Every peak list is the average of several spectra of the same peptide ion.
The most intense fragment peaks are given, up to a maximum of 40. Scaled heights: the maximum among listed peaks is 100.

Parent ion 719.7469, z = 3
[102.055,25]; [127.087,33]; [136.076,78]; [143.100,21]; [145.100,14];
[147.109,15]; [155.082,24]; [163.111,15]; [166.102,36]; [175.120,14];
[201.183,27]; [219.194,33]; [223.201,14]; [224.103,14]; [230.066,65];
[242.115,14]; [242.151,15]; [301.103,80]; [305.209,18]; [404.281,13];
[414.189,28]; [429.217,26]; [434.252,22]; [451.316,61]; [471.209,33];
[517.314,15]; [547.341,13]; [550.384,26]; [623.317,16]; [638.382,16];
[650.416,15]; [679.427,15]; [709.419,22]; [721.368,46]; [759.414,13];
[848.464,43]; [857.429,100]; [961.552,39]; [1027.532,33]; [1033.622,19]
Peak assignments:
m/z 102.055: imm. E
m/z 136.076: imm. Y
m/z 224.103: PGS-H2O internal
m/z 242.115: PGS internal
m/z 305.209: cleaved tag
m/z 434.252: b(1)
m/z 451.316: y(1)
m/z 517.314: y(7)(2+)
m/z 547.341: b(2)
m/z 550.384: y(2)
m/z 679.427: y(3)
m/z 759.414: b(4)-H2O
m/z 848.464: b(5)
m/z 961.552: b(6)
m/z 1033.622: y(7)
Best match: (+304.21)-EIETALYPGSIEVK(+304.21)
Posterior probability: 0.99
Calculated monoisotopic mass: 2156.2190 Da
Cleavages seen: 8 of 13
Species: Escherichia coli
Stretches of unproven order: E3-A5, P8-I11

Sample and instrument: The sample was sourced from Escherichia coli. The experiment used HCD for fragmentation.